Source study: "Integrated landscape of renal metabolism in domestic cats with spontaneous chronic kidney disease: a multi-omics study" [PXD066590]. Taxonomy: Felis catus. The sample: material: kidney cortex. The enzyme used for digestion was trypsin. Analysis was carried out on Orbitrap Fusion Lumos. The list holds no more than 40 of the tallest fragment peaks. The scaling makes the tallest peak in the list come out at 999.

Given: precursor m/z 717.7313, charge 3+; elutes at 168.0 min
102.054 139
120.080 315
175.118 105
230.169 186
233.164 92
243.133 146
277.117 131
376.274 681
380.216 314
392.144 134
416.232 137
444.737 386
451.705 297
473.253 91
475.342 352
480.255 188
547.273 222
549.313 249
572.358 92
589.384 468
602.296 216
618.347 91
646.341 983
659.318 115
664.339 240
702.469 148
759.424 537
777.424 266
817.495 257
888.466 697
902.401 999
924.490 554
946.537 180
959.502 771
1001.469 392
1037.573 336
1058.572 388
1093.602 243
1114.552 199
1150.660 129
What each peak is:
m/z 376.274: y1
m/z 475.342: y2
m/z 589.384: y3
m/z 702.469: y4
m/z 817.495: y5
m/z 946.537: y6
m/z 1093.602: y7
m/z 416.232: b2
m/z 547.273: b3
m/z 646.341: b4
m/z 759.424: b5
m/z 888.466: b6
m/z 959.502: b7
m/z 1058.572: b8
m/z 572.358: y3-NH3
m/z 618.347: a4
m/z 243.133: IE internal
m/z 277.117: FE internal
m/z 392.144: FED internal
m/z 102.054: imm. E
m/z 120.080: imm. F
m/z 230.169: tag ion
Best candidate: [TMT6plex]-ADMVIEAVFEDLNVK[TMT6plex]
Match confidence: 0.99
Also possible: none found
Backbone bonds with an ion: 13 of 14
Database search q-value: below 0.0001
From protein: enoyl-CoA hydratase (HADHA, A0ABI7XMS2)
Position in protein: 441-455
Observed mass: 2150.172 Da